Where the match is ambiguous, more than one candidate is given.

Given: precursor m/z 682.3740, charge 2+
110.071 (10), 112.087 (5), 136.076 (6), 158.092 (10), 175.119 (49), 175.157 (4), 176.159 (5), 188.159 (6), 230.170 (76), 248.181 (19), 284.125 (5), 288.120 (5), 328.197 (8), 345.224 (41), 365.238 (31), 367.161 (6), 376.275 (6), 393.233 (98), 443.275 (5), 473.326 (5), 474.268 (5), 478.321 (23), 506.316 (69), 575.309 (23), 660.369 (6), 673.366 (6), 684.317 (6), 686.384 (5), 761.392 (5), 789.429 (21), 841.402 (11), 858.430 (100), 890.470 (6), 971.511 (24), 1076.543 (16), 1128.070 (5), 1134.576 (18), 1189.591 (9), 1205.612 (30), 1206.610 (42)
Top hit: (tmt)-YIPGETEGIR 99%
Mods: a TMT 6/10/11-plex tag on the N-terminus
Precursor error: -0.9 ppm
Bond coverage: 7 of 9
Protein's organism: Gallus gallus
Precursor neutral mass: 1362.733 Da
Specificity: one end was not made by the enzyme
Order not fixed by the main ion series: P3-E5
Fragment annotation: y1 at 175.119; y3 at 345.224; y4 at 474.268; y5 at 575.309; y8 at 858.430; y9 at 971.511; b1 at 393.233; b2 at 506.316; b5 at 789.429; b6 at 890.470; b8 at 1076.543; y1-NH3 at 158.092; y3-NH3 at 328.197; y8-NH3 at 841.402; a1 at 365.238; a2 at 478.321; precursor-H2O(2+) at 673.366; internal PGE at 284.125; internal GET at 288.120; R-NH3 immonium at 112.087; Y immonium at 136.076; cleaved tag at 230.170

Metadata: Source species: Gallus gallus. Digestion enzyme: trypsin. Instrument: Q Exactive Plus, HCD.